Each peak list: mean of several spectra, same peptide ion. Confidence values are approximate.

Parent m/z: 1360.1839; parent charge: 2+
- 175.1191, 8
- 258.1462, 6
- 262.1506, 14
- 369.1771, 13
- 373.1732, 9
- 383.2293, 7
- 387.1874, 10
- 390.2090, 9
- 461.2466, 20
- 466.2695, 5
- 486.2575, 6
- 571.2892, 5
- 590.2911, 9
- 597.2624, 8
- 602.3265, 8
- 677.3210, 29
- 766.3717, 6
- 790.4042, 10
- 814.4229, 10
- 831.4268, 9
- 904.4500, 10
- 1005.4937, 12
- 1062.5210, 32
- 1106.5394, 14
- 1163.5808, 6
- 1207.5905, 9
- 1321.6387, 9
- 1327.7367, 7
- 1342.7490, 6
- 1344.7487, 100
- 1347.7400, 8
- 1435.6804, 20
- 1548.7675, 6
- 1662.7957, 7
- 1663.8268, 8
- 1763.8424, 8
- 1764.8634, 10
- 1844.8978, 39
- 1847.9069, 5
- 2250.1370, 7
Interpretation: VQN(deam)RLSSAVTNLNNTTTNLSEAQSR, fairly high, 85%; else VQNRLSSAVTN(deam)LNNTTTNLSEAQSR, very low, 10%
These differ only in where the modification sits.
Modifications: deamidation on N3
Theoretical neutral mass: 2718.3533 Da
Backbone bonds with an ion: 16 of 24
Order not shown by the fragments: V1-V9
Interpreted peaks under the best match:
- 175.1191, 8 <y1>
- 258.1462, 6 <internal SAV>
- 262.1506, 14 <y2>
- 369.1771, 13 <?>
- 373.1732, 9 <?>
- 383.2293, 7 <?>
- 387.1874, 10 <?>
- 390.2090, 9 <y3>
- 461.2466, 20 <y4>
- 466.2695, 5 <?>
- 486.2575, 6 <?>
- 571.2892, 5 <?>
- 590.2911, 9 <y5>
- 597.2624, 8 <?>
- 602.3265, 8 <?>
- 677.3210, 29 <y6>
- 766.3717, 6 <y14-NH3^2>
- 790.4042, 10 <y7>
- 814.4229, 10 <?>
- 831.4268, 9 <?>
- 904.4500, 10 <y8>
- 1005.4937, 12 <y9>
- 1062.5210, 32 <?>
- 1106.5394, 14 <y10>
- 1163.5808, 6 <?>
- 1207.5905, 9 <y11>
- 1321.6387, 9 <y12>
- 1327.7367, 7 <?>
- 1342.7490, 6 <?>
- 1344.7487, 100 <?>
- 1347.7400, 8 <?>
- 1435.6804, 20 <y13>
- 1548.7675, 6 <y14>
- 1662.7957, 7 <y15>
- 1663.8268, 8 <?>
- 1763.8424, 8 <y16>
- 1764.8634, 10 <y16 M+1>
- 1844.8978, 39 <y17-H2O>
- 1847.9069, 5 <?>
- 2250.1370, 7 <?>

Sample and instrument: Organism of origin: Escherichia coli. The spectra were recorded with HCD fragmentation.